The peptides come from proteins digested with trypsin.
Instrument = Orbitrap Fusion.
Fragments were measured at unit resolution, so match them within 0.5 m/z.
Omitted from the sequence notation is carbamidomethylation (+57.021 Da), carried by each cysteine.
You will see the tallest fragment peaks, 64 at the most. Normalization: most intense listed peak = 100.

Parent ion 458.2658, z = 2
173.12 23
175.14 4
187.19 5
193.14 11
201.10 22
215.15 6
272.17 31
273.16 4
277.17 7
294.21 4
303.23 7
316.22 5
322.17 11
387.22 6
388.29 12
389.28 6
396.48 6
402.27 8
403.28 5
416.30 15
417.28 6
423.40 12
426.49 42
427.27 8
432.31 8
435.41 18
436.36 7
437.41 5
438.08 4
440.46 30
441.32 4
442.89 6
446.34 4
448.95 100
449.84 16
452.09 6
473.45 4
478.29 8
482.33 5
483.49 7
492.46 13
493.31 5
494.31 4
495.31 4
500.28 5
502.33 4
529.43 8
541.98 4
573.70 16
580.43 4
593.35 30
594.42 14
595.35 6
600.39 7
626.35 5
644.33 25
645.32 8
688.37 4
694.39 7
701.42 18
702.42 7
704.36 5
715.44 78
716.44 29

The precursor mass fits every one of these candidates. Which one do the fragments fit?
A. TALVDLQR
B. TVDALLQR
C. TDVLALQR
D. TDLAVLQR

TVDALLQR, candidate B.

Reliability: 99%
Fragment ions: 173.12 a2, 175.14 y1, 201.10 b2, 303.23 y2, 316.22 b3, 387.22 b4, 416.30 y3, 417.28 y3 isotope, 448.95 precursor-H2O^2+, 482.33 b5-H2O, 500.28 b5, 529.43 y4, 600.39 y5, 715.44 y6, 716.44 y6 isotope